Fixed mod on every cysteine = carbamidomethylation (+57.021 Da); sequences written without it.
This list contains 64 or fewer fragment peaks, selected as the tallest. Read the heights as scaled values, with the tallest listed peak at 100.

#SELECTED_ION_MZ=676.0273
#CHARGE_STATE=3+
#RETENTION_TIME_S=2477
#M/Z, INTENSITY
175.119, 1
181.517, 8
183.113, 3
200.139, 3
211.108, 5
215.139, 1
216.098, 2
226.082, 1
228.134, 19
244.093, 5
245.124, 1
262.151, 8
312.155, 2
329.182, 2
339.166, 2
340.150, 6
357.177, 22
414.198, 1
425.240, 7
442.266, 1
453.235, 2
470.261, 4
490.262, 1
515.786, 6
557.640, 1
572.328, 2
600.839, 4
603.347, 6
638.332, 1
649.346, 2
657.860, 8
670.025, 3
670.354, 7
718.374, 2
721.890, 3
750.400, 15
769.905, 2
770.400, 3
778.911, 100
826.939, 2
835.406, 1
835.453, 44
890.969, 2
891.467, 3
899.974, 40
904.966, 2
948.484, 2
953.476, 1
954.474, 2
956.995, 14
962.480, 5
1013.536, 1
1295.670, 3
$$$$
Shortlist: {"LNELGGQNGIGRVDLVESR": 0.99}
PTMs: none
Elemental formula: C84H144N28O30
Mass error: -0.1 ppm
Matched intensity: 91%
Cleavages seen: 15 of 18
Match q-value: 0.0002
From protein: argininosuccinate synthase (CHLRE_09g416050v5, A8J506)
Residues: 284-302
Species: Chlamydomonas reinhardtii
Precursor neutral mass: 2025.060 Da
Stretches of unproven order: G11-V13, V16-E17
Matched peaks: y1 = 175.119; y2 = 262.151; y4 = 490.262; y5 = 603.347; y6 = 718.374; y9(2+) = 515.786; y10(2+) = 572.328; y11(2+) = 600.839; y12(2+) = 657.860; y13(2+) = 721.890; y14(2+) = 750.400; y15(2+) = 778.911; y16(2+) = 835.453; y17(2+) = 899.974; y18(2+) = 956.995; y18(3+) = 638.332; b2 = 228.134; b3 = 357.177; b4 = 470.261; y2-NH3 = 245.124; y9-NH3 = 1013.536; y12-NH3(2+) = 649.346; y15-H2O(2+) = 769.905; y15-NH3(2+) = 770.400; y16-NH3(2+) = 826.939; y17-H2O(2+) = 890.969; y17-NH3(2+) = 891.467; y18-NH3(2+) = 948.484; b2-NH3 = 211.108; b3-H2O = 339.166; b3-NH3 = 340.150; b4-NH3 = 453.235; a2 = 200.139; a3 = 329.182; a4 = 442.266; p-H2O(3+) = 670.025; p-NH3(3+) = 670.354; NE-CO internal = 216.098; NE-H2O internal = 226.082; NE internal = 244.093; NELG internal = 414.198

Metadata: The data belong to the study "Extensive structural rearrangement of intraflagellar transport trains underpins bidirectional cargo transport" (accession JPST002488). The origin of the sample is Chlamydomonas reinhardtii. Sample details: strain: CC-4422 (dhc1b-3, mt+); genotype: dhc1b-3 temperature-sensitive dynein-2 heavy chain mutant; material: cilia; treatment: 34 °C for 10 hours, in situ DSSO cross-linking; medium: Tris-acetate-phosphate (TAP); extract: DSSO cross-linked peptides, size exclusion chromatography fraction; fraction: SEC C4. Proteins were digested with trypsin. Instrument used: Orbitrap Eclipse.